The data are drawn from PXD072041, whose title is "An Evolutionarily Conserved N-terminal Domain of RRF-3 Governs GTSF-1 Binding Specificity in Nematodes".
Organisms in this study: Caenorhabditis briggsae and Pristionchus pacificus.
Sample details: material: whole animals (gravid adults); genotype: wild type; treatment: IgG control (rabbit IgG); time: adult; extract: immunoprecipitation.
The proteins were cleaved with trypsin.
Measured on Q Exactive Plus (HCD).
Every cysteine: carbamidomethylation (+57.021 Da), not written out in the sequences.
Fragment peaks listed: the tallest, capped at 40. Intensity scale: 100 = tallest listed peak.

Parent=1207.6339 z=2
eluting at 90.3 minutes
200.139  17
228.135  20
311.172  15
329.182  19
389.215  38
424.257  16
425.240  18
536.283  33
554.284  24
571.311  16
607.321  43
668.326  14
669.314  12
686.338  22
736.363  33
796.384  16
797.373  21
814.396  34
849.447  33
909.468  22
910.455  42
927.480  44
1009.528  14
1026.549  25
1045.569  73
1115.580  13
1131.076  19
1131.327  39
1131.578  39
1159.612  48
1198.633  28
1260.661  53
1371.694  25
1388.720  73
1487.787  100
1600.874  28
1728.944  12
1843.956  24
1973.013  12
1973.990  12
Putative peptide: QVTLEDQIVQTNPVLEAFGNAK - 99%
Modifications: none | Formula: C106H172N28O36 | Calculated mass: 2413.2489 Da | Precursor error: +1.8 ppm | Intensity explained: 90% | Cleavages seen: 16 of 21 | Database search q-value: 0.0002 | From protein: Unc-54 (WBGene00117763, A0A2A6B7G8) | Residues: 215-236 | Neutral mass: 2413.253 Da | Stretches of unproven order: Q1-V2, P13-V14, G19-K22
Explained peaks:
y(4) 389.215
y(5) 536.283
y(6) 607.321
y(7) 736.363
y(8) 849.447
y(10) 1045.569
y(11) 1159.612
y(12) 1260.661
y(13) 1388.720
y(14) 1487.787
y(15) 1600.874
y(16) 1728.944
y(17) 1843.956
y(18) 1973.013
b(2) 228.135
b(3) 329.182
b(5) 571.311
b(6) 686.338
b(7) 814.396
b(8) 927.480
b(9) 1026.549
y(13)-NH3 1371.694
b(3)-H2O 311.172
b(4)-H2O 424.257
b(4)-NH3 425.240
b(5)-NH3 554.284
b(6)-H2O 668.326
b(6)-NH3 669.314
b(7)-H2O 796.384
b(7)-NH3 797.373
b(8)-H2O 909.468
b(8)-NH3 910.455
b(9)-NH3 1009.528
a(2) 200.139
p-H2O^2 1198.633